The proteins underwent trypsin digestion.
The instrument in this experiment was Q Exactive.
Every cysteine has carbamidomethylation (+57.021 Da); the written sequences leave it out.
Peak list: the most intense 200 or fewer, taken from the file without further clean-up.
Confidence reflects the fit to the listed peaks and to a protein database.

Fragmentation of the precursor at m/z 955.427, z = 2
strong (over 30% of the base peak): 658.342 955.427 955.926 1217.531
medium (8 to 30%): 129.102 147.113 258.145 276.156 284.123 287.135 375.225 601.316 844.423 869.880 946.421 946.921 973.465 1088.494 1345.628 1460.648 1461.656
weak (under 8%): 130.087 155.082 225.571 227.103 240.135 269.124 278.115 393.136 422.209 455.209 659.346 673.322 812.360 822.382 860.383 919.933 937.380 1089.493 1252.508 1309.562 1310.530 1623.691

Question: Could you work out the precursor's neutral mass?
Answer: 1908.839 Da [(m/z − 1.00728) × 2].

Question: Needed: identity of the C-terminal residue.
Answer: It is lysine (K).

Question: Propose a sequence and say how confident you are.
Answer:
- ATNYDKEDEWGPEVEK (prob. 99%)

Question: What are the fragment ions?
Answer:
129.102  y1-H2O
130.087  y1-NH3
147.113  y1
155.082  b2-H2O
227.103  internal-PE
258.145  y2-H2O
269.124  b3-H2O
276.156  y2
278.115  internal-NY
284.123  internal-GPE
287.135  b3
375.225  y3
601.316  y5
658.342  y6
659.346  y6 isotope
673.322  y11^2+
812.360  y13^2+
844.423  y7
860.383  y14-H2O^2+
937.380  b8
946.421  prec-H2O^2+
946.921  prec-H2O^2+ isotope
955.427  prec^2+
955.926  prec^2+ isotope
973.465  y8
1088.494  y9
1089.493  y9 isotope
1217.531  y10
1252.508  b10
1345.628  y11
1460.648  y12
1461.656  y12 isotope
1623.691  y13

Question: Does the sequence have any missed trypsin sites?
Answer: The number of missed sites is 1: after K6.

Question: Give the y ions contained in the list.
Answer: y1, y2, y3, y5, y6, y7, y8, y9, y10, y11, y12 and y13.